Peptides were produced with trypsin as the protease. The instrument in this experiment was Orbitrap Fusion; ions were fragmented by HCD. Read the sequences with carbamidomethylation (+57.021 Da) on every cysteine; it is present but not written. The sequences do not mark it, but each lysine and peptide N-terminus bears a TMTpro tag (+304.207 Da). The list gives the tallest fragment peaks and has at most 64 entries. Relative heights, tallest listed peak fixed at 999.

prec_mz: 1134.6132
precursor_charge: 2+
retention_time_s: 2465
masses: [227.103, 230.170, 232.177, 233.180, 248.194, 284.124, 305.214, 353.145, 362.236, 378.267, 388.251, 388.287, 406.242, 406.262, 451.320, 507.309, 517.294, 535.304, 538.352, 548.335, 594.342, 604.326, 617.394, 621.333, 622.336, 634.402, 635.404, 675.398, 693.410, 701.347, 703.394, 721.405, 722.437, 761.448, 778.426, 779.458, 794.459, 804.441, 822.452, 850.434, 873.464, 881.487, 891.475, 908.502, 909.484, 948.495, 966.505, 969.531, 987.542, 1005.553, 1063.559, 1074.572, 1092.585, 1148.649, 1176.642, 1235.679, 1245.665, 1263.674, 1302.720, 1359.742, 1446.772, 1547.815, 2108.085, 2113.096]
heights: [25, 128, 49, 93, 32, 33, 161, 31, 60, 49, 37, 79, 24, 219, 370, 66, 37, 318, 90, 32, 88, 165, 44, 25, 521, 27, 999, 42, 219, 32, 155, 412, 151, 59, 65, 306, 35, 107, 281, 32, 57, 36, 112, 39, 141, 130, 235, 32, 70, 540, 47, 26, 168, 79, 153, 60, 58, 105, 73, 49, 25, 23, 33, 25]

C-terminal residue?
Lysine, i.e. K.

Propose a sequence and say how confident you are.
1. TESVTSGPLSPEGSPSK	0.99

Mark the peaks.
227.10: int PE | 284.12: int PEG | 305.21: intact tag | 378.27: a1 | 406.26: b1 | 451.32: y1 | 507.31: a2 | 517.29: b2-18 | 535.30: b2 | 538.35: y2 | 594.34: a3 | 604.33: b3-18 | 617.39: y3-18 | 622.34: b3 | 635.40: y3 | 693.41: a4 | 703.39: b4-18 | 721.41: b4 | 722.44: y4 | 761.45: y5-18 | 779.46: y5 | 794.46: a5 | 804.44: b5-18 | 822.45: b5 | 881.49: a6 | 891.48: b6-18 | 908.50: y6 | 909.48: b6 | 948.50: b7-18 | 966.51: b7 | 987.54: y7-18 | 1005.55: y7 | 1063.56: b8 | 1074.57: y8-18 | 1092.59: y8 | 1148.65: a9 | 1176.64: b9 | 1235.68: a10 | 1245.67: b10-18 | 1263.67: b10 | 1302.72: y10 | 1359.74: y11 | 1446.77: y12 | 1547.82: y13

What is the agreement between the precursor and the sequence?
The calculated m/z is 1134.6144, so the error is -1.0 ppm.

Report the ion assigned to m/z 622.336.
Ion b3 is the peak at m/z 622.336: the first 3 residues (TES), charge 1+.

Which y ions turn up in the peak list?
y1, y2, y3, y4, y5, y6, y7, y8, y10, y11, y12 and y13.